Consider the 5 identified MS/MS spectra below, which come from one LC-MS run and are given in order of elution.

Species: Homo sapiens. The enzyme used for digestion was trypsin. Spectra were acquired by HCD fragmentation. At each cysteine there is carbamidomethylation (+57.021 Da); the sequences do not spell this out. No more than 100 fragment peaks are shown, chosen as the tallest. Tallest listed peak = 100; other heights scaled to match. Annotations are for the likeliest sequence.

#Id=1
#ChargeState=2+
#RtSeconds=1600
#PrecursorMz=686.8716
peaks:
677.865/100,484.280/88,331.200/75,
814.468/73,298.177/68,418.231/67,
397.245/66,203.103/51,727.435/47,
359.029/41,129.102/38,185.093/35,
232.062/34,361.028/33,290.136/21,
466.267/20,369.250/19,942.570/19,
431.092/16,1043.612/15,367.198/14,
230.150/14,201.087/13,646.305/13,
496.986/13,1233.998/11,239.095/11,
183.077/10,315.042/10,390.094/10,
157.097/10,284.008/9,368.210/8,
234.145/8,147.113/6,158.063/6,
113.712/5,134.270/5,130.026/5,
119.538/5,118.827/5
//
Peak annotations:
ion	m/z
y1-H2O	129.102
y1	147.113
b2-H2O	183.077
b2	201.087
y2	234.145
internal-SPL	298.177
y3	331.200
internal-SPLV	397.245
y4	418.231
b6	646.305
precursor-H2O(2+)	677.865
y7	727.435
y8	814.468
y9	942.570
y10	1043.612
Putative peptide: EAETKSPLVSPSK (prob. 99%)
Calculated mass: 1371.7246 Da; Error: +3.0 ppm; Backbone bonds with an ion: 9 of 12; Source protein: Beta-adducin (ADD2, P35612); Position in protein: 608-620; Species: Homo sapiens

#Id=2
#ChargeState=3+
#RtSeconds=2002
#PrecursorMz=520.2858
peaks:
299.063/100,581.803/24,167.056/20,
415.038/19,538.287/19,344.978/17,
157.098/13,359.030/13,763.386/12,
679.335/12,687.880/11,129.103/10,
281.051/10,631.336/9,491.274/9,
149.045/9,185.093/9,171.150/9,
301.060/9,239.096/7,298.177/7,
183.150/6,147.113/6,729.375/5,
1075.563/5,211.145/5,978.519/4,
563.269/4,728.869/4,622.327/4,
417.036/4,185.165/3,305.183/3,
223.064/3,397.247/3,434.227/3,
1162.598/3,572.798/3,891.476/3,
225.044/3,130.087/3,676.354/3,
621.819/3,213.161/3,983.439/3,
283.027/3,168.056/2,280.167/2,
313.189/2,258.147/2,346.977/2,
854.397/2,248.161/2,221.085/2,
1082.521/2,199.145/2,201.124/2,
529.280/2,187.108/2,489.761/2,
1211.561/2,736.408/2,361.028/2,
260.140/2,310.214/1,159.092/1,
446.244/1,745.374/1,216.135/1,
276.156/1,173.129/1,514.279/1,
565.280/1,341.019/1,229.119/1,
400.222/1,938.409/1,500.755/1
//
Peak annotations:
ion	m/z
y1-H2O	129.103
y1-NH3	130.087
y1	147.113
a2	157.098
b2	185.093
y2	248.161
b3-H2O	280.167
b3	298.177
y3	305.183
internal-PLV	310.214
internal-PSK	313.189
b4	397.247
internal-SPSK	400.222
y4	434.227
y8(2+)	446.244
y9(2+)	489.761
y14(3+)	491.274
precursor-H2O(3+)	514.279
y10-H2O(2+)	529.280
y10(2+)	538.287
y5	563.269
y11-H2O(2+)	572.798
y11(2+)	581.803
y12-H2O(2+)	622.327
y12(2+)	631.336
y6	676.354
y13(2+)	687.880
y14(2+)	736.408
y7-H2O	745.374
y7	763.386
y8	891.476
y9	978.519
y10	1075.563
y11	1162.598
Putative peptide: SPLVSPSKSLEEGTK (prob. 99%)
Calculated mass: 1557.8250 Da; Error: +6.8 ppm; Backbone bonds with an ion: 14 of 14; Source protein: Beta-adducin (ADD2, P35612); Position in protein: 613-627; Species: Homo sapiens

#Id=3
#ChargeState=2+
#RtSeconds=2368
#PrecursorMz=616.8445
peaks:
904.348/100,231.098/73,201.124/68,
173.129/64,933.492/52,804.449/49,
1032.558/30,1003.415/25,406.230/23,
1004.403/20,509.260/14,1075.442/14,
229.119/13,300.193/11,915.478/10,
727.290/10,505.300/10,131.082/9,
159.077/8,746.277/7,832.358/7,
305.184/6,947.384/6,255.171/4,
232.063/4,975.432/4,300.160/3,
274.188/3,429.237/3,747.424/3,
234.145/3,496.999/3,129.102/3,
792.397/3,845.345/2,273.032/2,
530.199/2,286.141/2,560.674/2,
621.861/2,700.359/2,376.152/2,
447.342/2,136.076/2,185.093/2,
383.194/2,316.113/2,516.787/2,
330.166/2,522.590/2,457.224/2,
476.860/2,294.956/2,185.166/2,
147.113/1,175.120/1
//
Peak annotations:
ion	m/z
y1-H2O	129.102
internal-AS-CO	131.082
y1	147.113
internal-AS	159.077
a2	173.129
b2	201.124
internal-VQ(deam)	229.119
y2	234.145
internal-VQ(deam)G	286.141
b3	300.193
y3	305.184
internal-Q(deam)GE	316.113
y4	406.230
b4	429.237
y5	505.300
y10(2+)	516.787
y7	747.424
y8	804.449
y9-H2O	915.478
y9	933.492
y10	1032.558
Putative peptide: SLVQ(deam)GELVTASK (prob. 99%)
Calculated mass: 1231.6660 Da; Error: +6.9 ppm; Backbone bonds with an ion: 9 of 11; Source protein: Alpha-adducin (ADD1, P35611); Position in protein: 532-543; Species: Homo sapiens

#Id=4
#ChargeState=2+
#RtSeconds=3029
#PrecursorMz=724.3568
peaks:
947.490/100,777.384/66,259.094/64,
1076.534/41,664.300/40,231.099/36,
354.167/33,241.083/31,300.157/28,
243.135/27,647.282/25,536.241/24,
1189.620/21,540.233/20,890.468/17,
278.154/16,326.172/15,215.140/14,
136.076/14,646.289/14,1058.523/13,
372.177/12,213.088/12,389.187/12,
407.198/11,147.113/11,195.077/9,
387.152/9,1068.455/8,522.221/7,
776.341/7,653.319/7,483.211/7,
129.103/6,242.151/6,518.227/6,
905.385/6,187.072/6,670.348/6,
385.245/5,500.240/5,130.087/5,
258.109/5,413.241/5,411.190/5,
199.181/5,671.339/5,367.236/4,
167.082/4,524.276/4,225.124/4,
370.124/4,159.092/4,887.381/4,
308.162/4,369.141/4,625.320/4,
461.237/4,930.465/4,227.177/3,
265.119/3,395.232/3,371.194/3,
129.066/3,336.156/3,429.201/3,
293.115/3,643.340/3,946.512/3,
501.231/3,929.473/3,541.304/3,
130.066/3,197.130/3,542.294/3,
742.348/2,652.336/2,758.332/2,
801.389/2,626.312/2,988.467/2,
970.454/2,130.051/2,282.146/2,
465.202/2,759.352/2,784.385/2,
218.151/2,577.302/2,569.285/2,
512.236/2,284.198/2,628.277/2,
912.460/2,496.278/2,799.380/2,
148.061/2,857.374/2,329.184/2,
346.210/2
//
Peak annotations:
ion	m/z
y1-H2O	129.103
y1-NH3	130.087
y1	147.113
internal-EG	187.072
internal-LI-CO	199.181
internal-EL-CO	215.140
internal-EL-H2O	225.124
internal-LI	227.177
a2	231.099
b2-H2O	241.083
internal-IQ	242.151
internal-EL	243.135
internal-QE	258.109
b2	259.094
y2	278.154
internal-LEG-H2O	282.146
internal-GLI	284.198
internal-LEG	300.157
b3-H2O	354.167
internal-QEQ(deam)-H2O	369.141
internal-IQE	371.194
b3	372.177
internal-QEQ(deam)	387.152
y3-H2O	389.187
y3	407.198
internal-LEGL	413.241
internal-ELEG	429.201
b4-H2O	483.211
internal-IQEQ(deam)	500.240
y4-H2O	518.227
y4	536.241
b5-H2O	540.233
y5-H2O	646.289
b6-H2O	653.319
y5	664.300
y6	777.384
y7	890.468
y8-H2O	929.473
y8-NH3	930.465
y8	947.490
y9-H2O	1058.523
y9	1076.534
y10	1189.620
Putative peptide: EELEGLIQEQ(deam)MK (prob. 99%)
Calculated mass: 1446.6912 Da; Error: +5.4 ppm; Backbone bonds with an ion: 10 of 11; Source protein: Beta-adducin (ADD2, P35612); Position in protein: 65-76; Species: Homo sapiens

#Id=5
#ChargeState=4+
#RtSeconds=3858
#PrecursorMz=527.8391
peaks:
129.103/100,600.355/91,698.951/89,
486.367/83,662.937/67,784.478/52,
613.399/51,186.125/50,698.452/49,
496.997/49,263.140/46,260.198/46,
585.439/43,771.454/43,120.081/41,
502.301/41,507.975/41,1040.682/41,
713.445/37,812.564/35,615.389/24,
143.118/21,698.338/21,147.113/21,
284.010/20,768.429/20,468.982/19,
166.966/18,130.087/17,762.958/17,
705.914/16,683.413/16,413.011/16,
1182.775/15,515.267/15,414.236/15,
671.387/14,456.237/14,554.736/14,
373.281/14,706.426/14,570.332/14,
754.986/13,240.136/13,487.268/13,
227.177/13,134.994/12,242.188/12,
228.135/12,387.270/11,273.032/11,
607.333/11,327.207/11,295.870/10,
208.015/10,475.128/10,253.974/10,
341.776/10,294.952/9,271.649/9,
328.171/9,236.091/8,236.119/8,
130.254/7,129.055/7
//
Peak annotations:
ion	m/z
y1-H2O	129.103
y1-NH3	130.087
y1	147.113
internal-GK	186.125
internal-LL	227.177
internal-NL	228.135
b2	242.188
y2	260.198
internal-VNL	327.207
y3	373.281
internal-VGKE	414.236
y4	486.367
y5	585.439
b6	600.355
y11(2+)	613.399
y12(2+)	662.937
y13(2+)	698.452
b14(2+)	705.914
b7	713.445
y14(2+)	754.986
b8	784.478
y7	812.564
y9	1040.682
Putative peptide: LKVAGMLAVGKEVNLVLLLK (prob. 99%)
Calculated mass: 2107.3167 Da; Error: +5.0 ppm; Backbone bonds with an ion: 13 of 19; Source protein: Protein-glutamine gamma-glutamyltransferase E (TGM3, Q08188); Position in protein: 487-506; Species: Homo sapiens